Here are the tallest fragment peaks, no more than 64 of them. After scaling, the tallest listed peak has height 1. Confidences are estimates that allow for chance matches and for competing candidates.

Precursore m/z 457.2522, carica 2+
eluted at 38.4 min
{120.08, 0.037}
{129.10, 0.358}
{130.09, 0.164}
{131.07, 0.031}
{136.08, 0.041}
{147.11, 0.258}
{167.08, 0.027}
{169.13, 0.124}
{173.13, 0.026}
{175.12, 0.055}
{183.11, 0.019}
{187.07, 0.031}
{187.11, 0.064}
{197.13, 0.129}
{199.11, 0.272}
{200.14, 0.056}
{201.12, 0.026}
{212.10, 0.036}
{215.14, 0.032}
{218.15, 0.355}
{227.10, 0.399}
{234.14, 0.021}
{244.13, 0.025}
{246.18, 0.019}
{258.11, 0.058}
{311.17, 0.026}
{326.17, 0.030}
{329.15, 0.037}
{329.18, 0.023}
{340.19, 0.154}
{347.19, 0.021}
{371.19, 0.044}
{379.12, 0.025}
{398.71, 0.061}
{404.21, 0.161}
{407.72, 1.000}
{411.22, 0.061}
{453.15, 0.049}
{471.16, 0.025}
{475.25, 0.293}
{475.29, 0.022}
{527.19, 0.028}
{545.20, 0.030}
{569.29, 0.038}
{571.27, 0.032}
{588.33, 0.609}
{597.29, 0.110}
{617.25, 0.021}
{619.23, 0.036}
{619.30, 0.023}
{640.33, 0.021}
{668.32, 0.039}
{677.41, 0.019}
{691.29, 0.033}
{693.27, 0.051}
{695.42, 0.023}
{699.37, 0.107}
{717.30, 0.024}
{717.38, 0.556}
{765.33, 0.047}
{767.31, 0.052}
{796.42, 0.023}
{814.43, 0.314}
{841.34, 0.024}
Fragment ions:
mz,ion
407.72,y8++
588.33,y6
717.38,y7
227.10,int(PE)
129.10,y1-H2O
218.15,y2
814.43,y8
475.25,y5
199.11,int(PE-CO)
147.11,y1
130.09,y1-NH3
404.21,y4
340.19,int(PEL)
197.13,b2
169.13,a2
597.29,int(PELAGE)
699.37,y7-H2O
398.71,y8-H2O++
411.22,int(PELA)
258.11,int(AGE)
200.14,y2-H2O
371.19,int(ELAG)
329.15,int(AGEA)
187.07,int(GE)
326.17,b3
201.12,y2-NH3
329.18,y3-H2O
796.42,y8-H2O
347.19,y3
Putative peptide: VPELAGEAK, 50%; or VPEIAGEAK, 50%
Mass alone cannot separate the I and L versions.

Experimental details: The origin of the sample is Marchantia polymorpha. The enzyme used for digestion was trypsin. Instrument = Orbitrap Exploris 480; fragmentation = HCD.